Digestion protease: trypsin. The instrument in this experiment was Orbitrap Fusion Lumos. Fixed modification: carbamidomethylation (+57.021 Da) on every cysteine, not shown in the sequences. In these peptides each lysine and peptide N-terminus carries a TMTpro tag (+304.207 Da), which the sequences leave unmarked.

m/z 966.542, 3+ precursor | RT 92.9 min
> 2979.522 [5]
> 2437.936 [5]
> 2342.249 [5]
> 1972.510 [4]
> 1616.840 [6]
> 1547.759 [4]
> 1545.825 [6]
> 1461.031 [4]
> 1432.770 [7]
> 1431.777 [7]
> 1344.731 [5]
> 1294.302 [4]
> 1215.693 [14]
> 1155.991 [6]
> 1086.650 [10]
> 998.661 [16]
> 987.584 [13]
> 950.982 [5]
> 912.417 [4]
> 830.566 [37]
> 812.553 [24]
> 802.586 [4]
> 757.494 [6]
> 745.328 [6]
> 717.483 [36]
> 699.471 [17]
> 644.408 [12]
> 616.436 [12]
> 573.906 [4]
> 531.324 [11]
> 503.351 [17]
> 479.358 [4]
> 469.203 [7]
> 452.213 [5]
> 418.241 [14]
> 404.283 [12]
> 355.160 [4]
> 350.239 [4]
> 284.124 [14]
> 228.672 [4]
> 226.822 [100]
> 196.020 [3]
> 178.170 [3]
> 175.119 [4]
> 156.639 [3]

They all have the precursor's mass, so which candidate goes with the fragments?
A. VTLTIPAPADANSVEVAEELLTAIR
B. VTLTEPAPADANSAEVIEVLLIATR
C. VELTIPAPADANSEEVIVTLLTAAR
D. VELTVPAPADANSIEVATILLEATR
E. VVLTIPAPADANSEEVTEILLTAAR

Option E. Counting the matched b and y ions gives 2 for A, 2 for B, 5 for C, 5 for D and 17 for E.

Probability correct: 0.99
Ions assigned:
m/z 175.119: y1
m/z 284.124: int(PAD)
m/z 355.160: int(APAD)
m/z 404.283: b1
m/z 418.241: y4
m/z 452.213: int(PAPAD)
m/z 469.203: int(PADAN)
m/z 503.351: b2
m/z 531.324: y5
m/z 616.436: b3
m/z 644.408: y6
m/z 699.471: b4-H2O
m/z 717.483: b4
m/z 757.494: y7
m/z 812.553: b5-H2O
m/z 830.566: b5
m/z 987.584: y9
m/z 998.661: b7
m/z 1086.650: y10
m/z 1215.693: y11
m/z 1344.731: y12
m/z 1431.777: y13
m/z 1432.770: y13 13C
m/z 1616.840: y15